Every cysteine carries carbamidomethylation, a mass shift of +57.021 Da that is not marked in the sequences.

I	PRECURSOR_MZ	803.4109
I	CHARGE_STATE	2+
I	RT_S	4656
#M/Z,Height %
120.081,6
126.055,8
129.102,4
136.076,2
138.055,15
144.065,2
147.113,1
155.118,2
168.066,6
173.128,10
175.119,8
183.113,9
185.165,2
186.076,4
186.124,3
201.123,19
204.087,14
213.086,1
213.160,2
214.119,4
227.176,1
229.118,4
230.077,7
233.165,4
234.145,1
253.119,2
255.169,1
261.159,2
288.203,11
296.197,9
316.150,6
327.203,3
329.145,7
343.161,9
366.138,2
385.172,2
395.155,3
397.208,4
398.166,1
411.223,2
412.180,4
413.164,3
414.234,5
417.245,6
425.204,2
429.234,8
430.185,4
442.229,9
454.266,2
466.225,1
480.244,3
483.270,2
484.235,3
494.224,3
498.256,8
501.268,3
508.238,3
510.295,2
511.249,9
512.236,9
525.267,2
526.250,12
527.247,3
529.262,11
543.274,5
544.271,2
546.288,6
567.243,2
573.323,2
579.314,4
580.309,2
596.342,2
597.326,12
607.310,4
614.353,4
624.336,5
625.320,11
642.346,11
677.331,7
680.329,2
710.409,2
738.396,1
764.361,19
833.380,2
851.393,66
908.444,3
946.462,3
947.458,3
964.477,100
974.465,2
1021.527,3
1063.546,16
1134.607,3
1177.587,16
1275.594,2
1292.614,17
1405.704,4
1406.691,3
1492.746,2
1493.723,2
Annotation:
  175.12 y1
  288.20 y2
  417.25 y3
  546.29 y4
  677.33 y5
  764.36 y6
  851.39 y7
  964.48 y8
  1063.55 y9
  1177.59 y10
  1292.61 y11
  1405.70 y12
  201.12 b2
  429.23 b4
  543.27 b5
  642.35 b6
  529.26 y4-NH3
  833.38 y7-H2O
  946.46 y8-H2O
  947.46 y8-NH3
  1275.59 y11-NH3
  183.11 b2-H2O
  296.20 b3-H2O
  411.22 b4-H2O
  525.27 b5-H2O
  526.25 b5-NH3
  624.34 b6-H2O
  625.32 b6-NH3
  738.40 b7-NH3
  173.13 a2
  614.35 a6
  185.17 VI-CO internal
  186.12 NV-CO internal
  213.16 VI internal
  214.12 NV internal
  229.12 LD internal
  230.08 DN internal
  316.15 SLD internal
  327.20 NVI internal
  329.15 DNV internal
  343.16 LDN internal
  414.23 NVIS internal
  442.23 LDNV internal
Rank 1: LSLDNVISSMEELR
Conf.: almost certain
Next best: none close
Chemical formula: C67H116N18O25S; Precursor error: -0.5 ppm; Explained intensity: 70%; Bond coverage: 12 of 13; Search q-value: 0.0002; From protein: Uncharacterized protein (PSYICH_LOCUS12801, A0A9P0CYG8); Residues: 89-102; Protein's organism: Psylliodes chrysocephalus; Measured neutral mass: 1604.807 Da

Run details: Sample source (organism): Psylliodes chrysocephalus. The sample: material: whole body, adult females (pool of 4). The digestion used trypsin. Fragmentation: HCD; instrument: Q Exactive.